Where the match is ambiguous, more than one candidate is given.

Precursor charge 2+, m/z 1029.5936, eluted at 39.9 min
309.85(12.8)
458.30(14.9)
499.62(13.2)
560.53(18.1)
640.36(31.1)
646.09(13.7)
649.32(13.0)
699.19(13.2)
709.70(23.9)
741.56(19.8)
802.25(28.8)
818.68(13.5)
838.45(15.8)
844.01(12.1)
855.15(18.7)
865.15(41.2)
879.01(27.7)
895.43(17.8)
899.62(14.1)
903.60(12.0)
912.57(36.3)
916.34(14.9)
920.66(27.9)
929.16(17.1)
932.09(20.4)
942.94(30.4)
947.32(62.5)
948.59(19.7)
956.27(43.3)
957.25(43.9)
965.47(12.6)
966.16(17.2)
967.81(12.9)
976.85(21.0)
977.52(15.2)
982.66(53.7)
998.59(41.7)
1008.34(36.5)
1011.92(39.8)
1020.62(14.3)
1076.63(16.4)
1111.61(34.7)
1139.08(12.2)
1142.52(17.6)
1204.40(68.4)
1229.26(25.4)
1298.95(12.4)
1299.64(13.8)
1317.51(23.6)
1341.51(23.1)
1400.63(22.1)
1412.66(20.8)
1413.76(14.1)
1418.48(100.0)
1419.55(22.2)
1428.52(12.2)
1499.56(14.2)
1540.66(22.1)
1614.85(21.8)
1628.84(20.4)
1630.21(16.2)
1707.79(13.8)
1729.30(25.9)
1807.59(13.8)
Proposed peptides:
1) TTVKESATEEKLTPVLLAK (99%)
Elemental formula: C91H160N22O31 | Monoisotopic mass: 2057.1620 Da | Intensity explained: 46% | From protein: Dynactin subunit 2 (DCTN2, Q13561) | Organism: Homo sapiens | Neutral mass: 2057.173 Da
Assigned peaks: [(640.36, "y6"), (646.09, "b6"), (699.19, "b7-H2O"), (709.70, "b13^2+"), (741.56, "y7 or y14-H2O^2+"), (879.01, "y16^2+"), (947.32, "b9"), (956.27, "b18^2+"), (965.47, "y9-NH3"), (982.66, "y9"), (1020.62, "precursor-H2O^2+"), (1111.61, "y10"), (1204.40, "b11"), (1299.64, "b12-H2O"), (1317.51, "b12"), (1341.51, "y12"), (1400.63, "b13-H2O"), (1412.66, "y13"), (1413.76, "y13 isotope"), (1418.48, "b13"), (1419.55, "b13 isotope"), (1499.56, "y14"), (1614.85, "b15"), (1628.84, "y15")]

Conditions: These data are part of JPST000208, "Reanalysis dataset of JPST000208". Source species: Homo sapiens. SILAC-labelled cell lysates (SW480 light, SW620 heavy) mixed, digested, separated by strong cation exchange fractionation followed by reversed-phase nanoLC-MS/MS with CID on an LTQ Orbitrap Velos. Sample details: material: cultured cells; health: colorectal cancer; mixed cell lines: SW480 (non-metastatic) and SW620 (metastatic). Protease for the digest: trypsin. Spectra were acquired on LTQ Orbitrap Velos. Fragment tolerance: 0.5 m/z.